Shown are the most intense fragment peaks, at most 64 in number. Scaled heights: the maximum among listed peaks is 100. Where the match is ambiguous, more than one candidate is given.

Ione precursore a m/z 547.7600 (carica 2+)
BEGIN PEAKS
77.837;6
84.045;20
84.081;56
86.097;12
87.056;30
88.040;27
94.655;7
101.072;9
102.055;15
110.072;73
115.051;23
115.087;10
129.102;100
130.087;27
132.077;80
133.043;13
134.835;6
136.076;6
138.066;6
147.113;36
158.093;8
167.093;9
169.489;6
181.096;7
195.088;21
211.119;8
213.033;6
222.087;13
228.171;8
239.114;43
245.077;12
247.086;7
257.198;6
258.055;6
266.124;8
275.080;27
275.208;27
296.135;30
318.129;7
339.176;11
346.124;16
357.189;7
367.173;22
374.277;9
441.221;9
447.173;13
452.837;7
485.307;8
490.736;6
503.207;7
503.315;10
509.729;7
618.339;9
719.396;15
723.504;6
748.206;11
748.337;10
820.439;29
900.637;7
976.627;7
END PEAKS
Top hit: NC[Carbamidomethyl]TTDEVKK
Assignment confidence: high, 99%
Alternative assignments: nothing close
Chemical formula: C43H75N13O18S | Monoisotopic mass: 1093.5074 Da | Precursor error: -1.8 ppm | Explained intensity: 50% | Bond coverage: 8 of 8 | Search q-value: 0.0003 | Source protein: HSP40, subfamily A (PF3D7_1437900, Q8IL88) | Residues: 37-45
Peak labels: Imm-E-H2O 84.05 | Imm-K-NH3 84.08 | a1 87.06 | Imm-D 88.04 | Imm-E 102.06 | y1-H2O 129.10 | y1-NH3 130.09 | Imm-C(cam) 133.04 | y1 147.11 | a2 247.09 | y2-H2O 257.20 | b2-NH3 258.06 | b2 275.08 | y2 275.21 | internal TTD 318.13 | internal TDE 346.12 | y3 374.28 | internal TTDE 447.17 | y4-H2O 485.31 | y8 2+ 490.74 | y4 503.32 | y5 618.34 | y6 719.40 | y7 820.44

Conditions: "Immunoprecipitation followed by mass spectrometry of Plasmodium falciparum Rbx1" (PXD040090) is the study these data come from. Sampled organism(s): Plasmodium falciparum 3D7. Recorded for this sample: genotype: episomal PfRbx1-myc expression; treatment: Myc-Trap immunoprecipitation; extract: anti-Myc immunoprecipitate eluate. Protease for the digest: trypsin. Acquired on Q Exactive HF with HCD.